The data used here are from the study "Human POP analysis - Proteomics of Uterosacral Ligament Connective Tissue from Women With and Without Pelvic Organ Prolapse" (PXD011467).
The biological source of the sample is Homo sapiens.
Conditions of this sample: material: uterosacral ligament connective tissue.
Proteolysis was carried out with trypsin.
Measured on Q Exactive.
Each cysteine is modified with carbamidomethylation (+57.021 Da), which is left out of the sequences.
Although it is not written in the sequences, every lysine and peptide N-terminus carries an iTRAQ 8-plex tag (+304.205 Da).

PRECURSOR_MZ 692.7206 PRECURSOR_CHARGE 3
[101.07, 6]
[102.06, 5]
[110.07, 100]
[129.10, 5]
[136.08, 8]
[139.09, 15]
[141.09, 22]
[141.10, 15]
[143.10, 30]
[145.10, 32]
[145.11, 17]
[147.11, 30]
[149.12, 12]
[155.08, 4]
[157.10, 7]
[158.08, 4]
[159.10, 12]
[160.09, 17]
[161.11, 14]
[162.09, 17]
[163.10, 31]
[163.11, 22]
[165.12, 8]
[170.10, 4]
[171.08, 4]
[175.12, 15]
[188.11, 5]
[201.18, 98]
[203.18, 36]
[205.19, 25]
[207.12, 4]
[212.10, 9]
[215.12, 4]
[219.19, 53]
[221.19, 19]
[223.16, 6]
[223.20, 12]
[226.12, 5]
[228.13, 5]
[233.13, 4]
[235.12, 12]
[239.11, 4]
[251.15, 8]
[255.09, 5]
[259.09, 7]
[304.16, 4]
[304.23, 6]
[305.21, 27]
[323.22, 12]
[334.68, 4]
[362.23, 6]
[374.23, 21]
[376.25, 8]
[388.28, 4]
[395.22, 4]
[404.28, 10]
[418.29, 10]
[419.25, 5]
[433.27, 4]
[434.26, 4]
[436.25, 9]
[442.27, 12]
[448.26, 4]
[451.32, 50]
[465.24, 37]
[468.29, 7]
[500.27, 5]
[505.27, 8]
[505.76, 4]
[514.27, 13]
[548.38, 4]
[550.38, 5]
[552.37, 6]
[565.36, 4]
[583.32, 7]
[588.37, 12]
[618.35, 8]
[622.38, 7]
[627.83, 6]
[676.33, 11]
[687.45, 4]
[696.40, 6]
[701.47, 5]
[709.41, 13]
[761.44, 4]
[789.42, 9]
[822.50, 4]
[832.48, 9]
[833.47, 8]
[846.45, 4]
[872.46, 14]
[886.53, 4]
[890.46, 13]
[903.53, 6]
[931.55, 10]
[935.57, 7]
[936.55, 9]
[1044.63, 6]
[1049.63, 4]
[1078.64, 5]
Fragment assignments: [(110.07, "immonium H"), (305.21, "whole tag"), (451.32, "y1"), (465.24, "b1"), (505.27, "b6-H2O^2"), (505.76, "b6-NH3^2"), (514.27, "b6^2"), (565.36, "y2"), (622.38, "y3"), (627.83, "b8^2"), (676.33, "b3"), (709.41, "y4"), (789.42, "b4"), (822.50, "y5"), (872.46, "b5-H2O"), (890.46, "b5"), (936.55, "y6"), (1049.63, "y7")]
Assignment: CPNLTHLNLSGNK, probability 99%
PTMs: only the fixed ones; Error: -0.4 ppm; Explained intensity: 26%; From protein: Acidic leucine-rich nuclear phosphoprotein 32 family member A (ANP32A, P39687); Protein positions: 87-99; Neutral mass: 2075.140 Da; Residues whose order the peaks leave open: P2-N3